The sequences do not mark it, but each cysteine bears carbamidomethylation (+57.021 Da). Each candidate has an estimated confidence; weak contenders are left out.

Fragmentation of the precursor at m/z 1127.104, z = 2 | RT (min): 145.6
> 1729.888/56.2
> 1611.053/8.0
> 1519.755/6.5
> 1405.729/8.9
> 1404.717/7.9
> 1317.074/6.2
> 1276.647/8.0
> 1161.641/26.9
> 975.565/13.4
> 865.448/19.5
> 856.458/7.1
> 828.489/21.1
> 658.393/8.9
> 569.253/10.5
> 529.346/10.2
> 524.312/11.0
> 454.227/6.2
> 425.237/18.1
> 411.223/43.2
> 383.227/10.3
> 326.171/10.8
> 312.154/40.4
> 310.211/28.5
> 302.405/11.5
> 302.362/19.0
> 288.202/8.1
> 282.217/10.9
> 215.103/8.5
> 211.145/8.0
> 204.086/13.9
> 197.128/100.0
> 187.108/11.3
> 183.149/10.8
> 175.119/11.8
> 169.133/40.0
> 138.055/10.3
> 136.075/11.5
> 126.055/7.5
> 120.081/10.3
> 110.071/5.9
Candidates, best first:
1) DVPVIPLDQDWFGLELQLR - near certain
Chemical formula: C105H161N25O30; Monoisotopic mass: 2252.1841 Da; Bonds covered: 13 of 18; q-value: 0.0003; Residues the ladder does not order: D1-V2, P6-L7, Q9-D10, G13-L14, L16-Q17
Labelled peaks:
y1 175.119
y2 288.202
y4 529.346
y5 658.393
y7 828.489
y8 975.565
y9 1161.641
y11 1404.717
y12 1519.755
y14 1729.888
y14++ 865.448
b2 215.103
b3 312.154
b4 411.223
b5 524.312
a2 187.108
a4 383.227
int VP-CO 169.133
int IP-CO 183.149
int VP 197.128
int IP 211.145
int PVI 310.211
int PLD 326.171
int PLDQ 454.227
int PLDQD 569.253
immonium F 120.081
y11 isotope 1405.729

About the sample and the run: The study covers Mus musculus and Rattus norvegicus. Experimental condition: material: brain membrane fraction; treatment: none (input membranes); method: Q Exactive HF-X, HCD top25. The protein sample was treated with trypsin for digestion. Fragmented using HCD.